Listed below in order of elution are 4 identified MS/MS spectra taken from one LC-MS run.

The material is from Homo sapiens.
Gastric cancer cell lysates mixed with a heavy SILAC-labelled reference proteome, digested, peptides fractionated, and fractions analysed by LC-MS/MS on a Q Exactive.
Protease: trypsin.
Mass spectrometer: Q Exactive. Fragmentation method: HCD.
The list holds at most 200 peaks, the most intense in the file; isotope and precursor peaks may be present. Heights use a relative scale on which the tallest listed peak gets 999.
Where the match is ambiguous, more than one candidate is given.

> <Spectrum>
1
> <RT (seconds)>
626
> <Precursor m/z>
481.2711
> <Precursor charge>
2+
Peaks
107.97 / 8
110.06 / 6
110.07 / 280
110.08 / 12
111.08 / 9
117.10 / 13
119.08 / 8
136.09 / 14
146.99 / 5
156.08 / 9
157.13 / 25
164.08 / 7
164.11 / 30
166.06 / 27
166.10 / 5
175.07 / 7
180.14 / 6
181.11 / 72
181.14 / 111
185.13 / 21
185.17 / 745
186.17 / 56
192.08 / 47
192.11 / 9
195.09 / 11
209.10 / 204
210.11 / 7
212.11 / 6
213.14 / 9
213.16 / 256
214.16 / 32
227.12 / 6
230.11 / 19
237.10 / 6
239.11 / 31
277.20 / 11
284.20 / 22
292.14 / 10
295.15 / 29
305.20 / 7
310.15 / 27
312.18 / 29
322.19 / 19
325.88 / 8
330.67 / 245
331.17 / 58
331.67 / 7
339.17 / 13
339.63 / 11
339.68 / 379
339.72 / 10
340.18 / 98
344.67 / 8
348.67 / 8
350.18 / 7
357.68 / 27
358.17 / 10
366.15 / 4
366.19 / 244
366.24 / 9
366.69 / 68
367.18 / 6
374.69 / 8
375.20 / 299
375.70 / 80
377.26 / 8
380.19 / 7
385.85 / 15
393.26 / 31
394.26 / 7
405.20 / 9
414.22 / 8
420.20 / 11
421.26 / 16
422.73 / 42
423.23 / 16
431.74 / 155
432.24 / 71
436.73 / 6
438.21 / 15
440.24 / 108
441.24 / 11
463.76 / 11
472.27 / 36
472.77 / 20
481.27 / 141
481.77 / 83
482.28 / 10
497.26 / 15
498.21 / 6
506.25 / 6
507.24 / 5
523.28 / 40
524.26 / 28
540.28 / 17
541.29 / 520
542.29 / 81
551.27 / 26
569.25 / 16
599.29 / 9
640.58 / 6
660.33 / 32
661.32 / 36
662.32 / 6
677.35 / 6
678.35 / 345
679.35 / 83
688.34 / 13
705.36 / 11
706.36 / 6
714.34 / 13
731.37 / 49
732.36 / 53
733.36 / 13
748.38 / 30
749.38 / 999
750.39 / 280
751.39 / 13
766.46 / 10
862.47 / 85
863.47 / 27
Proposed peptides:
* VIAHTQMR(+6), probability 0.99
Modified residues: a heavy SILAC label on R8; Monoisotopic mass: 960.5270 Da; Share of listed intensity explained: 92%; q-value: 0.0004; From protein: Large ribosomal subunit protein uL3 (RPL3, P39023)
Matched peaks: {"181.14": "y1", "312.18": "y2", "440.24": "y3", "541.29": "y4", "678.35": "y5", "339.68": "y5++", "749.38": "y6", "375.20": "y6++", "862.47": "y7", "431.74": "y7++", "213.16": "b2", "284.20": "b3", "421.26": "b4", "164.11": "y1-NH3", "295.15": "y2-NH3", "523.28": "y4-H2O", "524.26": "y4-NH3", "660.33": "y5-H2O", "661.32": "y5-NH3", "330.67": "y5-H2O++", "731.37": "y6-H2O", "732.36": "y6-NH3", "366.19": "y6-H2O++", "422.73": "y7-H2O++", "423.23": "y7-NH3++", "185.17": "a2", "393.26": "a4", "472.27": "precursor-H2O++", "481.27": "precursor++", "157.13": "internal IA-CO", "181.11": "internal AH-CO", "185.13": "internal IA", "209.10": "internal AH", "212.11": "internal TQ-H2O", "230.11": "internal TQ", "239.11": "internal HT", "292.14": "internal AHT-H2O", "310.15": "internal AHT", "322.19": "internal IAH", "438.21": "internal AHTQ", "110.07": "imm(H)", "111.08": "imm(H) isotope", "186.17": "a2 isotope", "210.11": "internal AH isotope", "214.16": "b2 isotope", "331.17": "y5-H2O++ isotope", "331.67": "y5-H2O++ 2nd isotope", "340.18": "y5++ isotope", "366.69": "y6-H2O++ isotope", "375.70": "y6++ isotope", "432.24": "y7++ isotope", "441.24": "y3 isotope", "472.77": "precursor-H2O++ isotope", "481.77": "precursor++ isotope", "542.29": "y4 isotope", "662.32": "y5-NH3 isotope", "679.35": "y5 isotope", "733.36": "y6-NH3 isotope", "750.39": "y6 isotope", "751.39": "y6 2nd isotope", "863.47": "y7 isotope"}

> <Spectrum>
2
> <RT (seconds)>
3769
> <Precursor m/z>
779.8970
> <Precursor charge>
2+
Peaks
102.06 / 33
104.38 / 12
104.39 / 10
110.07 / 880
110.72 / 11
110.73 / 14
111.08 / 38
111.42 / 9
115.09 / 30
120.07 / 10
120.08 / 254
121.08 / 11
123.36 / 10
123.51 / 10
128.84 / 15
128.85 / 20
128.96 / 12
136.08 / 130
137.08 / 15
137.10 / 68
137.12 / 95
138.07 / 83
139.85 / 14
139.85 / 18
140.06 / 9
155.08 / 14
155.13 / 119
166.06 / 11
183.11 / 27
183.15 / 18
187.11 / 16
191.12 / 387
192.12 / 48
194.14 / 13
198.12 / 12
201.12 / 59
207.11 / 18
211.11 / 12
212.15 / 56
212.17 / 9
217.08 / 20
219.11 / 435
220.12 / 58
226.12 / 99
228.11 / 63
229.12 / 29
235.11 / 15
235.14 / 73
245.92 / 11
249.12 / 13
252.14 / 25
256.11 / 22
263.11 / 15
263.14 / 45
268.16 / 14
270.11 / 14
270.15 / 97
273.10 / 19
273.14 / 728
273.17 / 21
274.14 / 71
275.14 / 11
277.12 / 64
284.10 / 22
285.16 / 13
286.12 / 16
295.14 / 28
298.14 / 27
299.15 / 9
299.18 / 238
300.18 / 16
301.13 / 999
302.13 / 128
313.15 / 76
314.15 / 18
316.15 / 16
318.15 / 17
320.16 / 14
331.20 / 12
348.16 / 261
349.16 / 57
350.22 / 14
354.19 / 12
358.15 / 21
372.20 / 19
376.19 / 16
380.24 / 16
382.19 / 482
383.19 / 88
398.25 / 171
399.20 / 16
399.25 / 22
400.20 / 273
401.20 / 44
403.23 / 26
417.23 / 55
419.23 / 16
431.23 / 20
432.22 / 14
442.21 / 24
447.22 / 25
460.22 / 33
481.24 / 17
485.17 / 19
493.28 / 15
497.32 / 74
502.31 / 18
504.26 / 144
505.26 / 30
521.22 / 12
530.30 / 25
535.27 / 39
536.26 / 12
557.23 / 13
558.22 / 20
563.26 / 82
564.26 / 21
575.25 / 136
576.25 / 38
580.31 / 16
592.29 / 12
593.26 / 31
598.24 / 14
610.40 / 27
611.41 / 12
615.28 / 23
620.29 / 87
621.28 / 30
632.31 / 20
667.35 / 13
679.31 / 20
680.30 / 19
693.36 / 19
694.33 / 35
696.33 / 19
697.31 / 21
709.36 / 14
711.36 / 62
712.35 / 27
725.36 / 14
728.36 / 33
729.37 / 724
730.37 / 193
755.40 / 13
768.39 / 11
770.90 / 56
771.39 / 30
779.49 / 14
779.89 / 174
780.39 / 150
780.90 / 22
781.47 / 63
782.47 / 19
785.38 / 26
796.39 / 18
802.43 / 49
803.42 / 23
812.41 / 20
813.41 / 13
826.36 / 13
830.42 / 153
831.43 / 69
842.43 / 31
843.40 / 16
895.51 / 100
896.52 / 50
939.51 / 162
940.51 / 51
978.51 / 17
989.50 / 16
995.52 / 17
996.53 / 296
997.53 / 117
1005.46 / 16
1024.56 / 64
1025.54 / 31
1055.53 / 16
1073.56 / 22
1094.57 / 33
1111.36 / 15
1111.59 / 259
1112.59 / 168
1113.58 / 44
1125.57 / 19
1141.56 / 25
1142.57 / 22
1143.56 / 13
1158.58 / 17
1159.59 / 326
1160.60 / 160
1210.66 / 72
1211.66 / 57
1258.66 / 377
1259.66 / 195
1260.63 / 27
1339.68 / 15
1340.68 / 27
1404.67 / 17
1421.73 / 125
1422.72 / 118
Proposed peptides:
* HYVYGPLPQSFDK(+8), probability 0.99
Modified residues: a heavy SILAC label on K13; Monoisotopic mass: 1557.7707 Da; Share of listed intensity explained: 66%; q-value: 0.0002; From protein: Cytochrome c oxidase subunit 4 isoform 1, mitochondrial (COX4I1, P13073)
Matched peaks: {"155.13": "y1", "270.15": "y2", "417.23": "y3", "504.26": "y4", "632.31": "y5", "729.37": "y6", "939.51": "y8", "996.53": "y9", "1159.59": "y10", "1258.66": "y11", "1421.73": "y12", "301.13": "b2", "400.20": "b3", "563.26": "b4", "620.29": "b5", "830.42": "b7", "1055.53": "b9", "1404.67": "b12", "137.12": "y1-H2O", "252.14": "y2-H2O", "712.35": "y6-NH3", "978.51": "y9-H2O", "382.19": "b3-H2O", "812.41": "b7-H2O", "694.33": "b12-NH3++", "273.14": "a2", "372.20": "a3", "535.27": "a4", "592.29": "a5", "802.43": "a7", "770.90": "precursor-H2O++", "771.39": "precursor-NH3++", "779.89": "precursor++", "155.08": "internal GP", "198.12": "internal PQ-CO", "207.11": "internal SF-CO", "226.12": "internal PQ", "235.11": "internal SF", "235.14": "internal YV-CO", "263.14": "internal YV", "268.16": "internal GPL", "295.14": "internal PQS-H2O", "313.15": "internal PQS", "318.15": "internal YGP", "320.16": "internal VYG", "431.23": "internal YGPL", "460.22": "internal PQSF", "575.25": "internal PQSFD", "110.07": "imm(H)", "120.08": "imm(F)", "136.08": "imm(Y)", "111.08": "imm(H) isotope", "121.08": "imm(F) isotope", "137.08": "imm(Y) isotope", "274.14": "a2 isotope", "275.14": "a2 2nd isotope", "302.13": "b2 isotope", "314.15": "internal PQS isotope", "383.19": "b3-H2O isotope", "401.20": "b3 isotope", "505.26": "y4 isotope", "564.26": "b4 isotope", "576.25": "internal PQSFD isotope", "621.28": "b5 isotope", "730.37": "y6 isotope", "780.39": "precursor++ isotope", "780.90": "precursor++ 2nd isotope", "813.41": "b7-H2O isotope", "831.43": "b7 isotope", "940.51": "y8 isotope", "997.53": "y9 isotope", "1160.60": "y10 isotope", "1259.66": "y11 isotope", "1422.72": "y12 isotope"}

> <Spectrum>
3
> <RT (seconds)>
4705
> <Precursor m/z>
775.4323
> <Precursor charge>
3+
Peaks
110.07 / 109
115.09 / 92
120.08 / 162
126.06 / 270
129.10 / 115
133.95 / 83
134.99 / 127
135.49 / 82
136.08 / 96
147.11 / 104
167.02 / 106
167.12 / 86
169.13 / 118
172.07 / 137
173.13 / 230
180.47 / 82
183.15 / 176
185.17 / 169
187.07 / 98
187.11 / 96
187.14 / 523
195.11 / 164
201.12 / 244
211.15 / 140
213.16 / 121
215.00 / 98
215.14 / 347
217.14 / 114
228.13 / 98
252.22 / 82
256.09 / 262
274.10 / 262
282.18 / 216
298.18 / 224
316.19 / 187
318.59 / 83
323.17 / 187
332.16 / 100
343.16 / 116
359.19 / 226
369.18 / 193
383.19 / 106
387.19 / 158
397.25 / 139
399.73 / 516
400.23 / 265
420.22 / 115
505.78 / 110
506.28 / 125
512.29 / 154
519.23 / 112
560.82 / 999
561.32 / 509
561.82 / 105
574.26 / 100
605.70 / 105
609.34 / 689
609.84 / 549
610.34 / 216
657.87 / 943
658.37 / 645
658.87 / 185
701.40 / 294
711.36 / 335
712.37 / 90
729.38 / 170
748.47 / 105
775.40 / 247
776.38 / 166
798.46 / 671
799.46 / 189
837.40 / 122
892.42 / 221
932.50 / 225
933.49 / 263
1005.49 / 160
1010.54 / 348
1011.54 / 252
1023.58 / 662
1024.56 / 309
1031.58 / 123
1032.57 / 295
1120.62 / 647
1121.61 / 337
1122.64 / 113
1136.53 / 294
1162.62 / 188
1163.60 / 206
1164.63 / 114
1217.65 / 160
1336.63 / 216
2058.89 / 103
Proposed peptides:
* EGTLTQVPLAPPPPGAPPSPAPAR(+6), probability 0.90
Modified residues: a heavy SILAC label on R24; Monoisotopic mass: 2323.2632 Da; Share of listed intensity explained: 49%; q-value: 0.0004; From protein: Protein PRRC2A (PRRC2A, P48634)
Matched peaks: {"701.40": "y7", "798.46": "y8", "399.73": "y8++", "1023.58": "y11", "512.29": "y11++", "1120.62": "y12", "560.82": "y12++", "609.34": "y13++", "657.87": "y14++", "187.07": "b2", "729.38": "b7", "1010.54": "b10", "383.19": "b4-H2O", "711.36": "b7-H2O", "282.18": "internal PLA", "298.18": "internal TLT-H2O", "316.19": "internal TLT", "323.17": "internal PPGA", "420.22": "internal PPPGA", "400.23": "y8++ isotope", "561.32": "y12++ isotope", "561.82": "y12++ 2nd isotope", "609.84": "y13++ isotope", "658.37": "y14++ isotope", "658.87": "y14++ 2nd isotope", "712.37": "b7-H2O isotope", "799.46": "y8 isotope", "1011.54": "b10 isotope"}

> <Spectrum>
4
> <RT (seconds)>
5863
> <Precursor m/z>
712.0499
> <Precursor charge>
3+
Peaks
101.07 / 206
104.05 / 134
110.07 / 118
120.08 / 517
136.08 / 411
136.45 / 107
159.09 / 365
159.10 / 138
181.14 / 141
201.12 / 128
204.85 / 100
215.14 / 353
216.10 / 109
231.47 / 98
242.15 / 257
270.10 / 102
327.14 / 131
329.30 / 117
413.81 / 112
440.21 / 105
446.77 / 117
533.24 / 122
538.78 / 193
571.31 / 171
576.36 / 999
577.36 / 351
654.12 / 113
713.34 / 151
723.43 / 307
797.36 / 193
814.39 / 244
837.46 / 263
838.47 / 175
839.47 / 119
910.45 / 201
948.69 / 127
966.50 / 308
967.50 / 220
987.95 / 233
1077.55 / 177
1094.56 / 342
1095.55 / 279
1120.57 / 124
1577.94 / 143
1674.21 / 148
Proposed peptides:
* LENTLQDIIQENFPNLAR(+6), probability 0.90
Modified residues: a heavy SILAC label on R18; Monoisotopic mass: 2133.1162 Da; Share of listed intensity explained: 62%; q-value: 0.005; From protein: LINE-1 retrotransposable element ORF1 protein (L1RE1, Q9UN81)
Matched peaks: {"181.14": "y1", "576.36": "y5", "723.43": "y6", "837.46": "y7", "966.50": "y8", "1094.56": "y9", "571.31": "b5", "814.39": "b7", "1077.55": "y9-NH3", "538.78": "y9-H2O++", "440.21": "b4-H2O", "797.36": "b7-NH3", "910.45": "b8-NH3", "215.14": "a2", "216.10": "internal NT", "242.15": "internal LQ", "101.07": "imm(Q)", "120.08": "imm(F)", "577.36": "y5 isotope", "838.47": "y7 isotope", "839.47": "y7 2nd isotope", "967.50": "y8 isotope"}